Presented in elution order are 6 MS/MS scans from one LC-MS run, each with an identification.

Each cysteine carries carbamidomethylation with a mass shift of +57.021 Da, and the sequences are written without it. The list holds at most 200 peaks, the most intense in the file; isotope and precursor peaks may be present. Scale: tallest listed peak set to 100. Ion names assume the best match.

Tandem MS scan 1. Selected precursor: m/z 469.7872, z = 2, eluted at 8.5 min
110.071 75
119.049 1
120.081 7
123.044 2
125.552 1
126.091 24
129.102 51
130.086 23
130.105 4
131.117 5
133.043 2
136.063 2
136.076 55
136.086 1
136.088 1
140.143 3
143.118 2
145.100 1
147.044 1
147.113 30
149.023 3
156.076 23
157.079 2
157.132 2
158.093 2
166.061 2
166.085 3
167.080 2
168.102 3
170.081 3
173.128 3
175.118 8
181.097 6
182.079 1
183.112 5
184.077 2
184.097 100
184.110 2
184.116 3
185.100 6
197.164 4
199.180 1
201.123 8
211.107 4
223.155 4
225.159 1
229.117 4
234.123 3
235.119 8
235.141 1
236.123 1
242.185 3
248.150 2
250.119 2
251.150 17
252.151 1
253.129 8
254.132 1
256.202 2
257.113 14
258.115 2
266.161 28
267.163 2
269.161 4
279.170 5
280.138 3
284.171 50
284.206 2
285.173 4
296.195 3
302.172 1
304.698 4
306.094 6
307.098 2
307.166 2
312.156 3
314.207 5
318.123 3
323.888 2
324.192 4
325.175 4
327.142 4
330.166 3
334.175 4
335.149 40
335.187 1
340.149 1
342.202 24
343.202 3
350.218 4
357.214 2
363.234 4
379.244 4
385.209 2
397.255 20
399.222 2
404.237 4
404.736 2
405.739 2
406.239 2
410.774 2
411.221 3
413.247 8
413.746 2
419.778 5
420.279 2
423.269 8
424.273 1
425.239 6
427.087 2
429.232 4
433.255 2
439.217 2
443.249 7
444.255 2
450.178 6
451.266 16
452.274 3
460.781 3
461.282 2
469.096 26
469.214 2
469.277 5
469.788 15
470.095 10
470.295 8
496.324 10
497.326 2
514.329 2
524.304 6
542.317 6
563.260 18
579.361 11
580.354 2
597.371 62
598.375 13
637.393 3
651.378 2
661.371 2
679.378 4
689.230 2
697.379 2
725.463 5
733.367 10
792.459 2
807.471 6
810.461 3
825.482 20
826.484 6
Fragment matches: 147.113 [y(1) +K], 284.171 [y(2) +H], 397.255 [y(3) +L], 496.324 [y(4) +V], 597.371 [y(5) +T], 825.482 [y(6) +K[Succinyl]], 413.247 [y(6)^2], 342.202 [b(2) +LK[Succinyl]], 443.249 [b(3) +T], 542.317 [b(4) +V], 792.459 [b(6) +LH], 129.102 [y(1)-18], 130.086 [y(1)-17], 266.161 [y(2)-18], 379.244 [y(3)-18], 579.361 [y(5)-18], 807.471 [y(6)-18], 404.237 [y(6)-18^2], 324.192 [b(2)-18], 325.175 [b(2)-17], 425.239 [b(3)-18], 524.304 [b(4)-18], 637.393 [b(5)-18], 314.207 [a(2)], 460.781 [parent-18^2], 469.788 [parent^2], 350.218 [int(VLH)], 411.221 [int(K[Succinyl]TV-18)], 429.232 [int(K[Succinyl]TV)], 451.266 [int(TVLH)], 110.071 [H immonium], 130.105 [y(1)-18+i], 267.163 [y(2)-18+i], 285.173 [y(2)+i], 343.202 [b(2)+i], 404.736 [y(6)-18^2+i], 413.746 [y(6)^2+i], 444.255 [b(3)+i], 452.274 [int(TVLH)+i], 461.282 [parent-18^2+i], 497.326 [y(4)+i], 598.375 [y(5)+i], 826.484 [y(6)+i]
First choice: LK[Succinyl]TVLHK
Confidence in the match: confident
Protein's organism: Mus musculus

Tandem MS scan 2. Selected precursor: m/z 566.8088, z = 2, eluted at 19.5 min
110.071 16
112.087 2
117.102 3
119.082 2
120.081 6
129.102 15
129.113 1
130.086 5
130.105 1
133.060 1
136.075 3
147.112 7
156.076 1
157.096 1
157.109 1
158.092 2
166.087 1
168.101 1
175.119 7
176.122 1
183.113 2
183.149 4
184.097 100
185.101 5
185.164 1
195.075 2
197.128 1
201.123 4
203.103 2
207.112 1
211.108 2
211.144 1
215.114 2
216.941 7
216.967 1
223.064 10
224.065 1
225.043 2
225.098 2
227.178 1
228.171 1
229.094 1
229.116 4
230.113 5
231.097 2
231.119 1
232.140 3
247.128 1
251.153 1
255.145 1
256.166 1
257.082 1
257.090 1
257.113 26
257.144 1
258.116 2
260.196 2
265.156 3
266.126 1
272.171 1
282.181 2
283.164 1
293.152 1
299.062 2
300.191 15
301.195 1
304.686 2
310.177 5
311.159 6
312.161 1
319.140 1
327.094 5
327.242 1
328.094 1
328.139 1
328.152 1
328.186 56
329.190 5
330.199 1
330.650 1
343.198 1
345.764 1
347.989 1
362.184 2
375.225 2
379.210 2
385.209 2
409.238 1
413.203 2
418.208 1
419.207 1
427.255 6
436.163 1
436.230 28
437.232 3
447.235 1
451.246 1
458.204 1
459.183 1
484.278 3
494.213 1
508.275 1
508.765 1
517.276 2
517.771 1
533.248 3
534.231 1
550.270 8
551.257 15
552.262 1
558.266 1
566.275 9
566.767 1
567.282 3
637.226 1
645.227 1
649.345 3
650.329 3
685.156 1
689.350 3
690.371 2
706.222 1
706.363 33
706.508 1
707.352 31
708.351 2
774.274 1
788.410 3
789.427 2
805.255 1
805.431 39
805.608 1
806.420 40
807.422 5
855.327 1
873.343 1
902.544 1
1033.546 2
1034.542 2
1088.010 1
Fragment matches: 175.119 [y(1) +R], 232.140 [y(2) +G], 379.210 [y(3) +F], 436.230 [y(4) +G], 550.270 [y(5) +N], 649.345 [y(6) +V], 706.363 [y(7) +G], 805.431 [y(8) +V], 1033.546 [y(9) +K[Succinyl]], 517.276 [y(9)^2], 328.186 [b(2) +VK[Succinyl]], 427.255 [b(3) +V], 484.278 [b(4) +G], 451.246 [b(8)^2], 157.109 [y(1)-18], 158.092 [y(1)-17], 215.114 [y(2)-17], 362.184 [y(3)-17], 533.248 [y(5)-17], 788.410 [y(8)-17], 508.765 [y(9)-17^2], 310.177 [b(2)-18], 311.159 [b(2)-17], 300.191 [a(2)], 256.166 [int(VGV)], 319.140 [int(NGF)], 385.209 [int(K[Succinyl]VG)], 418.208 [int(VNGF)], 112.087 [R-17 immonium], 120.081 [F immonium], 129.113 [R immonium], 176.122 [y(1)+i], 301.195 [a(2)+i], 312.161 [b(2)-17+i], 329.190 [b(2)+i], 437.232 [y(4)+i], 1034.542 [y(9)+i]
First choice: VK[Succinyl]VGVNGFGR
Confidence in the match: confident

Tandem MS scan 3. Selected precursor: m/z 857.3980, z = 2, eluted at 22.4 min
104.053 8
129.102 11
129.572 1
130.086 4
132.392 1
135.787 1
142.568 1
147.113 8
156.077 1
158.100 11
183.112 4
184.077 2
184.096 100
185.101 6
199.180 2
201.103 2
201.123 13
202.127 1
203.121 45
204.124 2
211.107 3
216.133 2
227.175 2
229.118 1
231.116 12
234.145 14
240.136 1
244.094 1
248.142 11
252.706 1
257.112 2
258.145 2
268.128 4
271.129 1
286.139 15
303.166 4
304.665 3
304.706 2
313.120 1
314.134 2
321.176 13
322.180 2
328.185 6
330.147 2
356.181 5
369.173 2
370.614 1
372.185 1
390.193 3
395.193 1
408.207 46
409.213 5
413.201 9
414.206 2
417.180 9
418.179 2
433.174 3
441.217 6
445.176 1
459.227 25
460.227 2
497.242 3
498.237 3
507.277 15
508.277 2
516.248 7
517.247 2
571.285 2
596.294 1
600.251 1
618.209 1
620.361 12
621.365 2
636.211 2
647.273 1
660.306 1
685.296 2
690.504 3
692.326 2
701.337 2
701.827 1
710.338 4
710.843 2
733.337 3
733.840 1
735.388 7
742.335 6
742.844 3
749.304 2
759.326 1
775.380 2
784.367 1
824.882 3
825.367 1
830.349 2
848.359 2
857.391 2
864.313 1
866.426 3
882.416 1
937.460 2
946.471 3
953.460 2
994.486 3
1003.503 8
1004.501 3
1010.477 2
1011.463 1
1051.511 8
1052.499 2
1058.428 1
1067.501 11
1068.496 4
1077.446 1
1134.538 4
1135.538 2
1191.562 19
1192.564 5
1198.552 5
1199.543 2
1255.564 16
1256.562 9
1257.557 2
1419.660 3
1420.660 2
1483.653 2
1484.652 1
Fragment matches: 147.113 [y(1) +K], 234.145 [y(2) +S], 321.176 [y(3) +S], 408.207 [y(4) +S], 507.277 [y(5) +V], 620.361 [y(6) +L], 735.388 [y(7) +D], 866.426 [y(8) +M], 937.460 [y(9) +A], 994.486 [y(10) +G], 1051.511 [y(11) +G], 1198.552 [y(12) +M[Oxidation]], 1255.564 [y(13) +G], 742.335 [y(14)^2 +K[Succinyl]], 231.116 [b(2) +MV], 459.227 [b(3) +K[Succinyl]], 516.248 [b(4) +G], 848.359 [b(8)], 129.102 [y(1)-18], 130.086 [y(1)-17], 216.133 [y(2)-18], 303.166 [y(3)-18], 390.193 [y(4)-18], 1134.538 [y(12)-64], 1191.562 [y(13)-64], 710.338 [y(14)-64^2], 733.337 [y(14)-18^2], 441.217 [b(3)-18], 498.237 [b(4)-18], 784.367 [b(8)-64], 830.349 [b(8)-18], 203.121 [a(2)], 857.391 [parent^2], 201.123 [int(DL-28)], 229.118 [int(DL)], 258.145 [int(K[Succinyl]G-28)], 286.139 [int(K[Succinyl]G)], 328.185 [int(VK[Succinyl])], 433.174 [int(K[Succinyl]GM[Oxidation])], 104.053 [M immonium], 202.127 [int(DL-28)+i], 204.124 [a(2)+i], 322.180 [y(3)+i], 409.213 [y(4)+i], 460.227 [b(3)+i], 508.277 [y(5)+i], 517.247 [b(4)+i], 621.365 [y(6)+i], 710.843 [y(14)-64^2+i], 733.840 [y(14)-18^2+i], 742.844 [y(14)^2+i], 1135.538 [y(12)-64+i], 1192.564 [y(13)-64+i], 1256.562 [y(13)+i], 1257.557 [y(13)+2i]
First choice: MVK[Succinyl]GM[Oxidation]GGAMDLVSSSK
Confidence in the match: fairly confident
Protein's organism: Mus musculus

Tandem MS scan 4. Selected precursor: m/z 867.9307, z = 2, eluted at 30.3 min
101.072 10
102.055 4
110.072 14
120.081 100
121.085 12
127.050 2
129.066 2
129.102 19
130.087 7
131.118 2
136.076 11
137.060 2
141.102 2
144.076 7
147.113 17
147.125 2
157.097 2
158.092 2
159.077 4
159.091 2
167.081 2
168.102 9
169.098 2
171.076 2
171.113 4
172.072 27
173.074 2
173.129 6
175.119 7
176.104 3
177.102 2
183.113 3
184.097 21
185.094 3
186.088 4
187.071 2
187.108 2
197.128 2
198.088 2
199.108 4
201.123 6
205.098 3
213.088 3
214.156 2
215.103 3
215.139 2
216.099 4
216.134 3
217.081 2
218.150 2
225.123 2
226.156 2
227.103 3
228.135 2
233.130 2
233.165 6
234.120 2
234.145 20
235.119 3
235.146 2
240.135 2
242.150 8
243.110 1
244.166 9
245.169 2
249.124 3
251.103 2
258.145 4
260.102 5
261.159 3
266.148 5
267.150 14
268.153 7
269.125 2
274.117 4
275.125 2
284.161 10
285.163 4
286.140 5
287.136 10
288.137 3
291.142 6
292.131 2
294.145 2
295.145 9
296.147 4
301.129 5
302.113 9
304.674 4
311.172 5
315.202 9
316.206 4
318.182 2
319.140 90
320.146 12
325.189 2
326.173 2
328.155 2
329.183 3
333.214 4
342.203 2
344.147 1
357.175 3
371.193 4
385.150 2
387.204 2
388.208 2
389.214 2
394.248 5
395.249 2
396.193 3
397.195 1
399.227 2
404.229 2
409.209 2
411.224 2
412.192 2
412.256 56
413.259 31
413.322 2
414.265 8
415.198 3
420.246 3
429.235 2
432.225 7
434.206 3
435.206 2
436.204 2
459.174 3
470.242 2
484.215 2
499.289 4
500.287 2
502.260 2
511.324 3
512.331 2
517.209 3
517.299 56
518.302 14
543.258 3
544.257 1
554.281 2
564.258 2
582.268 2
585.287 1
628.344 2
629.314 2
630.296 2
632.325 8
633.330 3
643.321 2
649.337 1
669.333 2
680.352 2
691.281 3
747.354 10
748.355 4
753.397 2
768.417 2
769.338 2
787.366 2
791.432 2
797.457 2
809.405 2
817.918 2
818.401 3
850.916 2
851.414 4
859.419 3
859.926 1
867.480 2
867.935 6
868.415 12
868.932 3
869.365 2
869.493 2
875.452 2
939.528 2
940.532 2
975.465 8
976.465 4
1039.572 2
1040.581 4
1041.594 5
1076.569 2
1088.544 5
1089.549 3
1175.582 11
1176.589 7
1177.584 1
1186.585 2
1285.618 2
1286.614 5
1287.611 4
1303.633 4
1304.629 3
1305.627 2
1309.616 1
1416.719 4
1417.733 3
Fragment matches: 147.113 [y(1) +K], 234.145 [y(2) +S], 333.214 [y(3) +V], 420.246 [y(4) +S], 517.299 [y(5) +P], 632.325 [y(6) +D], 747.354 [y(7) +D], 975.465 [y(8) +K[Succinyl]], 1088.544 [y(9) +L], 1175.582 [y(10) +S], 1303.633 [y(11) +Q], 1416.719 [y(12) +I], 172.072 [b(2) +NG], 319.140 [b(3) +F], 432.225 [b(4) +I], 129.102 [y(1)-18], 130.087 [y(1)-17], 216.134 [y(2)-18], 315.202 [y(3)-18], 499.289 [y(5)-18], 1285.618 [y(11)-18], 1286.614 [y(11)-17], 643.321 [y(11)-18^2], 301.129 [b(3)-18], 302.113 [b(3)-17], 415.198 [b(4)-17], 543.258 [b(5)-17], 144.076 [a(2)], 404.229 [a(4)], 859.419 [parent-17^2], 867.935 [parent^2], 157.097 [int(PS-28)], 167.081 [int(PS-18)], 169.098 [int(SV-18)], 173.129 [int(SL-28)], 177.102 [int(GF-28)], 183.113 [int(SL-18)], 185.094 [int(PS)], 187.108 [int(SV)], 198.088 [int(QS-18)], 201.123 [int(SL)], 205.098 [int(GF)], 213.088 [int(DP)], 214.156 [int(IQ-28)], 216.099 [int(QS)], 233.165 [int(FI-28)], 242.150 [int(IQ)], 261.159 [int(FI)], 266.148 [int(PSV-18)], 284.161 [int(PSV)], 311.172 [int(IQS-18)], 318.182 [int(GFI)], 329.183 [int(IQS)], 342.203 [int(LK[Succinyl])], 344.147 [int(K[Succinyl]D)], 371.193 [int(PSVS)], 411.224 [int(SLK[Succinyl]-18)], 429.235 [int(SLK[Succinyl])], 459.174 [int(K[Succinyl]DD)], 101.072 [Q immonium], 120.081 [F immonium], 121.085 [F immonium+i], 173.074 [b(2)+i], 235.146 [y(2)+i], 285.163 [int(PSV)+i], 316.206 [y(3)-18+i], 320.146 [b(3)+i], 518.302 [y(5)+i], 544.257 [b(5)-17+i], 633.330 [y(6)+i], 748.355 [y(7)+i], 859.926 [parent-17^2+i], 976.465 [y(8)+i], 1089.549 [y(9)+i], 1176.589 [y(10)+i], 1177.584 [y(10)+2i], 1287.611 [y(11)-17+i], 1304.629 [y(11)+i], 1305.627 [y(11)+2i], 1417.733 [y(12)+i]
First choice: NGFIQSLK[Succinyl]DDPSVSK
Confidence in the match: confident
Protein's organism: Staphylococcus aureus

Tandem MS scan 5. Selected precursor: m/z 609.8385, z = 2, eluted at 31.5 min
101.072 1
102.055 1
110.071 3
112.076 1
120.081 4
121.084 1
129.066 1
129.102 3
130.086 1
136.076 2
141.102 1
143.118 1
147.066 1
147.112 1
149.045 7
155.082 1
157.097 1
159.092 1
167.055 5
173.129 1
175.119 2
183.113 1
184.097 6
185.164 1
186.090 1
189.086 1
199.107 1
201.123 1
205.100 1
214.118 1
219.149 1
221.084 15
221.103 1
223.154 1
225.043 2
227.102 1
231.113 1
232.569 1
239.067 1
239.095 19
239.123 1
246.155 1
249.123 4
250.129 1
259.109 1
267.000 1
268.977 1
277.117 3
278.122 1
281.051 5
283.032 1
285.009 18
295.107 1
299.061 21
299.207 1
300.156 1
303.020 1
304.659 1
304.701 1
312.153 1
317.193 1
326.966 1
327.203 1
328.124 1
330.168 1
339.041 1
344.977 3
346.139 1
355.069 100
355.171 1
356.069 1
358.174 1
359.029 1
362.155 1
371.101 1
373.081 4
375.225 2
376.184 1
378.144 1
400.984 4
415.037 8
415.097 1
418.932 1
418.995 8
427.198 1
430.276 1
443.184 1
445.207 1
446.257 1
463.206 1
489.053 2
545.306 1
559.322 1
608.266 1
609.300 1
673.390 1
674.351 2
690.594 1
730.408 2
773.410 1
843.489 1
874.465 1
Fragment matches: 147.112 [y(1) +K], 375.225 [y(2) +K[Succinyl]], 446.257 [y(3) +A], 673.390 [y(5) +NL], 730.408 [y(6) +G], 843.489 [y(7) +L], 277.117 [b(2) +EF], 376.184 [b(3) +V], 773.410 [b(7)], 129.102 [y(1)-18], 130.086 [y(1)-17], 259.109 [b(2)-18], 358.174 [b(3)-18], 102.055 [a(1)], 249.123 [a(2)], 120.081 [F immonium], 121.084 [F immonium+i], 250.129 [a(2)+i], 278.122 [b(2)+i]
First choice: EFVLGNLAK[Succinyl]K
Confidence in the match: fairly confident
Protein's organism: Mus musculus
Likely also present: GVGIISEGNETVEDIAAR [z=3] - 157.097 [b(2)], 175.119 [y(1)], 214.118 [b(3)], 246.155 [y(2)], 317.193 [y(3)], 327.203 [b(4)], 430.276 [y(4)], 545.306 [y(5)], 874.465 [y(8)]

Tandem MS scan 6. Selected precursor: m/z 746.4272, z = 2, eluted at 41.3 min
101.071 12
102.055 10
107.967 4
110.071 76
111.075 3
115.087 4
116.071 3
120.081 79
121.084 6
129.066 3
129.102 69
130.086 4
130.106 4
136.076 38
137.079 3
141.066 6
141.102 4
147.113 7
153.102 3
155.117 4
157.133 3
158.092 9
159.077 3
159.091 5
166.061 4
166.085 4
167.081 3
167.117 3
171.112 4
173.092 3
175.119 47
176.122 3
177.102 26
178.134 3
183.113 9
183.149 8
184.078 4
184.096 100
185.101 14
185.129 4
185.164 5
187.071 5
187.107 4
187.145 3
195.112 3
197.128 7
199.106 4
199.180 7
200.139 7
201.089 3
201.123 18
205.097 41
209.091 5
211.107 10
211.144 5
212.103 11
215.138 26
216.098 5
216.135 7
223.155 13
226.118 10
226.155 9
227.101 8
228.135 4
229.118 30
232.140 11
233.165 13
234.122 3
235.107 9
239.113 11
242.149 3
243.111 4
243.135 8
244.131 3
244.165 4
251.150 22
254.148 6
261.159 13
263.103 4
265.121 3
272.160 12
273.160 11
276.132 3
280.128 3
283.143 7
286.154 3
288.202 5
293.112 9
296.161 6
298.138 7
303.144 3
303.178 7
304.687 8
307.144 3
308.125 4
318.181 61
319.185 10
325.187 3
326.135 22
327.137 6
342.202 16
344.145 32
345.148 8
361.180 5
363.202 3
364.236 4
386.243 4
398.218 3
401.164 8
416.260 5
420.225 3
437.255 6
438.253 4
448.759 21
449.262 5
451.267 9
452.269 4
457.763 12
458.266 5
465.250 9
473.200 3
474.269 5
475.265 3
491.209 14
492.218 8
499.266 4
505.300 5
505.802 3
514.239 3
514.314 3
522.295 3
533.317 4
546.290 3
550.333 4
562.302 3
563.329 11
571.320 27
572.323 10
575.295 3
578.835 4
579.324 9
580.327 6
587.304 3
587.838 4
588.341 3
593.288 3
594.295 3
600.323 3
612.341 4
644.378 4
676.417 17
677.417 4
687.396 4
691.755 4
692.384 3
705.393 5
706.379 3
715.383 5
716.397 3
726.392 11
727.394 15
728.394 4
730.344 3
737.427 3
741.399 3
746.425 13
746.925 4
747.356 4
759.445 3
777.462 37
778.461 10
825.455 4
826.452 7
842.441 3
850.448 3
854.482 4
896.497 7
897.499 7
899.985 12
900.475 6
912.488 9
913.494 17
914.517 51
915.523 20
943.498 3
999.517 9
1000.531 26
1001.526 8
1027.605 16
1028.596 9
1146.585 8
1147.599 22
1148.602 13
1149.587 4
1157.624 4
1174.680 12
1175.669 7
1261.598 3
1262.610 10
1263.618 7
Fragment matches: 175.119 [y(1) +R], 303.178 [y(2) +Q], 416.260 [y(3) +I], 563.329 [y(4) +F], 676.417 [y(5) +L], 777.462 [y(6) +T], 914.517 [y(7) +H], 457.763 [y(7)^2], 1027.605 [y(8) +L], 1174.680 [y(9) +F], 587.838 [y(9)^2], 644.378 [y(10)^2 +L], 205.097 [b(2) +GF], 318.181 [b(3) +L], 465.250 [b(4) +F], 715.383 [b(6) +LH], 158.092 [y(1)-17], 286.154 [y(2)-17], 759.445 [y(6)-18], 448.759 [y(7)-18^2], 505.300 [y(8)-18^2], 578.835 [y(9)-18^2], 579.324 [y(9)-17^2], 177.102 [a(2)], 437.255 [a(4)], 687.396 [a(6)], 737.427 [parent-18^2], 746.425 [parent^2], 398.218 [int(FLH)], 499.266 [int(FLHT)], 101.071 [Q immonium], 110.071 [H immonium], 120.081 [F immonium], 111.075 [H immonium+i], 121.084 [F immonium+i], 176.122 [y(1)+i], 319.185 [b(3)+i], 449.262 [y(7)-18^2+i], 458.266 [y(7)^2+i], 505.802 [y(8)-18^2+i], 588.341 [y(9)^2+i], 677.417 [y(5)+i], 746.925 [parent^2+i], 778.461 [y(6)+i], 915.523 [y(7)+i]
First choice: GFLFLHTLFIQR
Confidence in the match: confident
Protein's organism: Mus musculus

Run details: Sample organism: Mus musculus. Sample details: strain: C57BL/6; material: brain tissue; treatment: sham (saline injection); time: 3 days after surgery; extract: succinyllysine-enriched peptides. The protein sample was treated with trypsin for digestion. MS2 spectra: HCD, acquired on Q Exactive HF.